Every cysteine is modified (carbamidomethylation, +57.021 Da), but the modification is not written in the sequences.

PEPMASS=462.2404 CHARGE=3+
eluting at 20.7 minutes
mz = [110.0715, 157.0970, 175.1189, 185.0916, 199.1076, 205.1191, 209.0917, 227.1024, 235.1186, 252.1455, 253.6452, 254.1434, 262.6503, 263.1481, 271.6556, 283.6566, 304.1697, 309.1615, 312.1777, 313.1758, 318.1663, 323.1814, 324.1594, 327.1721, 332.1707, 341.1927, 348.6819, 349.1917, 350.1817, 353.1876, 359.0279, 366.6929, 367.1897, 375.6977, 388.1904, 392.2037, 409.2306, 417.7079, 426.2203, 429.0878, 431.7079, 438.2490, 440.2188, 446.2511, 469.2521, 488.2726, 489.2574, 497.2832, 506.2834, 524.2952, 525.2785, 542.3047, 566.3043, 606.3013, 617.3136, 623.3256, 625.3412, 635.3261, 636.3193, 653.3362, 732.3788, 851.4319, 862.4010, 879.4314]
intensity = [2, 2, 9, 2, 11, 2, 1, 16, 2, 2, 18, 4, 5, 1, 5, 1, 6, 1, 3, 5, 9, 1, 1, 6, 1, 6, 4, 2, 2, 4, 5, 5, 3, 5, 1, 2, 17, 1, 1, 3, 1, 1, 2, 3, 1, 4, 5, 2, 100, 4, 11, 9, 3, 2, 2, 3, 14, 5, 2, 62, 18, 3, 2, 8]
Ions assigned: 175.1189 y1; 312.1777 y2; 409.2306 y3; 205.1191 y3++; 506.2834 y4; 253.6452 y4++; 635.3261 y5; 318.1663 y5++; 732.3788 y6; 366.6929 y6++; 185.0916 b2; 341.1927 b3; 438.2490 b4; 525.2785 b5; 653.3362 b6; 327.1721 b6++; 375.6977 b7++; 879.4314 b8; 440.2188 b8++; 392.2037 y3-NH3; 488.2726 y4-H2O; 489.2574 y4-NH3; 617.3136 y5-H2O; 309.1615 y5-H2O++; 323.1814 b3-H2O; 862.4010 b8-NH3; 431.7079 b8-NH3++; 157.0970 a2; 497.2832 a5; 625.3412 a6; 851.4319 a8; 199.1076 int(PE-CO); 209.0917 int(PE-H2O); 227.1024 int(PE); 235.1186 int(PH); 332.1707 int(PPH); 469.2521 int(RPSQ); 566.3043 int(PRPSQ); 110.0715 Imm-H
Peptide call: SPRPSQPEPPHR (prob. 99%)
Chemical formula: C59H93N21O18 | Calculated monoisotopic mass: 1383.7007 Da | Share of listed intensity explained: 82% | Bonds covered: 10 of 11 | From protein: Vacuolar protein sorting-associated protein 37D (VPS37D, Q86XT2) | Protein's organism: Homo sapiens

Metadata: Sample from Homo sapiens. Which fragmentation method? HCD.